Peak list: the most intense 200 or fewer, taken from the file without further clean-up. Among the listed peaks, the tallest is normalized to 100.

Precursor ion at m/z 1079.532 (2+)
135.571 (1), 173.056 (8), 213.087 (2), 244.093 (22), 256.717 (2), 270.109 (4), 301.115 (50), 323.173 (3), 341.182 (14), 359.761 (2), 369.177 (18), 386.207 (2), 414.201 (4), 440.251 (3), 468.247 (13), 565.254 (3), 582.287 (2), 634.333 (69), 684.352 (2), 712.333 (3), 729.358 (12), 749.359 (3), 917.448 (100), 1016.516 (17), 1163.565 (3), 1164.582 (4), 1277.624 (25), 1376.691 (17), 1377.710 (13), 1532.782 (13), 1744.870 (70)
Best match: [Carbamyl]-EAGIPDGVVNFVPADGPTFGR (moderate, 70%) or [Carbamyl]-EAGLPDGVVNFVPADGPTFGR (very weak, 15%)
Fragment assignments for the leading candidate: 173.056 (b1+) | 213.087 (int PD) | 244.093 (b2+) | 270.109 (int PDG) | 301.115 (b3+) | 369.177 (int PDGV) | 386.207 (a4+) | 414.201 (b4+) | 468.247 (int PDGVV) | 582.287 (y11++) | 634.333 (y6+) | 749.359 (y7+) | 917.448 (y9+) | 1016.516 (y10+) | 1163.565 (y11+) | 1277.624 (y12+) | 1376.691 (y13+) | 1532.782 (y15+) | 1744.870 (y17+)

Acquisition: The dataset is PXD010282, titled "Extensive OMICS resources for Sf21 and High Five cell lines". Organisms in this study: Spodoptera frugiperda and Trichoplusia ni. The sample: strain: High Five; material: cells; extract: tryptic peptides, high pH reversed-phase prefractionated; method: MaxQuant Andromeda peak list, HCD FTMS. Cleaved with trypsin. These are deconvoluted peaks, so an ion of higher charge, the precursor included, can appear at its 1+ m/z.